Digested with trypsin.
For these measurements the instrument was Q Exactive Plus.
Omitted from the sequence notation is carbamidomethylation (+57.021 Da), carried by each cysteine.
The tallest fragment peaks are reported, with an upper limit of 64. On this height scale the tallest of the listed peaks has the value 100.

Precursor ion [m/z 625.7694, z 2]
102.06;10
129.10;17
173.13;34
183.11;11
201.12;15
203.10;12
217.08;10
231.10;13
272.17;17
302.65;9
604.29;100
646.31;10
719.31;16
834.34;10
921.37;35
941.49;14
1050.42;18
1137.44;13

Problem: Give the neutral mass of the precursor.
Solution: Neutral mass = 2 × (m/z − 1.00728) = 1249.524 Da.

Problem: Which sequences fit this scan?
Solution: LSESDDPNMSR
Certainty: 99%
Runners-up: nothing close

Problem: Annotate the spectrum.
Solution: 604.29 -> y5, 302.65 -> y5++, 719.31 -> y6, 834.34 -> y7, 921.37 -> y8, 1050.42 -> y9, 1137.44 -> y10, 201.12 -> b2, 183.11 -> b2-H2O, 173.13 -> a2, 217.08 -> internal SE, 102.06 -> Imm-E

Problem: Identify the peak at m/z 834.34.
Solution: It is y7 at m/z 834.34: the last 7 residues (DDPNMSR), charge 1+.

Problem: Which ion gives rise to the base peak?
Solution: m/z 604.29 is labelled y5, which refers to the last 5 residues (PNMSR), charge 1+.

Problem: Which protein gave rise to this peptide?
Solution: VWFC domain-containing protein (NEZAVI_LOCUS11985, A0A9P0HKX9), residues 859 to 869.